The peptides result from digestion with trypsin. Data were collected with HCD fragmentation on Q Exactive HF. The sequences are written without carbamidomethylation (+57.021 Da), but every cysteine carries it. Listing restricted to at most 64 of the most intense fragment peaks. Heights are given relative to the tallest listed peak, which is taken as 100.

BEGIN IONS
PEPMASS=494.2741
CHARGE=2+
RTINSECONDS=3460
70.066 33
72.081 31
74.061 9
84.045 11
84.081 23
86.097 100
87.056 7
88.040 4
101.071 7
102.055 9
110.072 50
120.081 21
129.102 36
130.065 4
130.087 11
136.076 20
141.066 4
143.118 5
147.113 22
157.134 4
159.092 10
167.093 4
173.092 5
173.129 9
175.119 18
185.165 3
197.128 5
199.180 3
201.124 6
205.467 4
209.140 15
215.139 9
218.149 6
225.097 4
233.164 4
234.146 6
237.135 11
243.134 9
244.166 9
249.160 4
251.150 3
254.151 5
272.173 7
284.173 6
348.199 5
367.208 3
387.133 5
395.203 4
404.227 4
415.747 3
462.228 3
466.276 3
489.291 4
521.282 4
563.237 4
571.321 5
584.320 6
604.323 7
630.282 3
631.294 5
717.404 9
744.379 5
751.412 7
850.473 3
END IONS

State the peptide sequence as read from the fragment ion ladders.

With a charge of 2+, the precursor at m/z 494.2741 amounts to 986.534 Da as a neutral molecule.

y ions: C-terminus first, starting mass water plus a proton (19.018):
y1 147.113: +128.095 = K
y2 218.149: +71.036 = A
y3 404.227: +186.078 = W
y(n) 751.412: +347.185 = an unresolved gap
y(n) 850.473: +99.061 = V
Between the last y ion and the whole peptide (MH+): 137.07 = H

Here is the b series, read from the N-terminus and starting from a proton (1.007):
b2 237.135: +236.128 = possibly H + V
b(n) 584.320: +347.185 = an unresolved gap
Between the last b ion and the whole peptide (MH+ - H2O): 385.21 = an unresolved gap

These steps get as far as HV[gap 347.185]WAK, leaving the gaps open.

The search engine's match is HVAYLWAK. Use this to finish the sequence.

AYL accounts for the 347.185 gap (calc. 347.185).
The whole peptide comes to 986.534 Da, against 986.534 measured.

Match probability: 99%
Labelled peaks:
- y1, 147.113
- y2, 218.149
- y3, 404.227
- y6, 751.412
- y7, 850.473
- b2, 237.135
- b5, 584.320
- y1-18, 129.102
- y1-17, 130.087
- y2-17, 201.124
- a2, 209.140
- immonium V, 72.081
- immonium K-17, 84.081
- immonium L/I, 86.097
- immonium H, 110.072
- immonium Y, 136.076
- immonium W, 159.092